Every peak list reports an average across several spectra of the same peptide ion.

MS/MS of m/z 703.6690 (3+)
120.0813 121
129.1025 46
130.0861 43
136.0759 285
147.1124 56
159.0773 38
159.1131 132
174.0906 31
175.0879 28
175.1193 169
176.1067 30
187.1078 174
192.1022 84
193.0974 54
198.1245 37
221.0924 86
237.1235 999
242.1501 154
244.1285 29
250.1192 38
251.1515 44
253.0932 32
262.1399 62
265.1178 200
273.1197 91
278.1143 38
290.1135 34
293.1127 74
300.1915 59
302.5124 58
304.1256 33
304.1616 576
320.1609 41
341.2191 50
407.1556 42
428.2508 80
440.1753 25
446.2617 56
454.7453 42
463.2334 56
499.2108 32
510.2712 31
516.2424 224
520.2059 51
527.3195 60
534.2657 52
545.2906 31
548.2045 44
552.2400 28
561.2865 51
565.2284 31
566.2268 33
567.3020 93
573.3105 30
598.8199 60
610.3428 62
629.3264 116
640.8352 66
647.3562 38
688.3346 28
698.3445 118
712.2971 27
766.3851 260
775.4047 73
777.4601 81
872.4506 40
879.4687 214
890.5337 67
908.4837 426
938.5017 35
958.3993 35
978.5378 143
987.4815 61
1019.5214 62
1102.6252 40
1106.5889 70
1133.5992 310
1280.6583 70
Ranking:
- TYTGNYEFPQPLHDALDK (prob. 0.99)
Modified residues: none
Calculated mass: 2107.9851 Da
Matched intensity: 52%
Order not fixed by the main ion series: T1-Y2, T3-E7, P9-Q10, P11-L12, A15-L16
Identified fragments: 147.1124 y1+, 262.1399 y2+, 446.2617 y4+, 561.2865 y5+, 698.3445 y6+, 908.4837 y8+, 454.7453 y8++, 1133.5992 y10+, 567.3020 y10++, 1280.6583 y11+, 640.8352 y11++, 265.1178 b2+, 129.1025 y1-H2O+, 130.0861 y1-NH3+, 244.1285 y2-H2O+, 428.2508 y4-H2O+, 1019.5214 y9-NH3+, 520.2059 b5-NH3+, 958.3993 b8-H2O+, 237.1235 a2+, 159.0773 internal-TG, 250.1192 internal-NY-CO, 251.1515 internal-LH, 253.0932 internal-HD, 273.1197 internal-TGN, 278.1143 internal-NY, 293.1127 internal-YE, 407.1556 internal-NYE, 440.1753 internal-YEF, 463.2334 internal-PLHD, 534.2657 internal-PLHDA, 573.3105 internal-PQPLH, 647.3562 internal-PLHDAL, 688.3346 internal-PQPLHD, 120.0813 imm F, 136.0759 imm Y

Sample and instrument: Organism of origin: Escherichia coli. Fragmentation by HCD.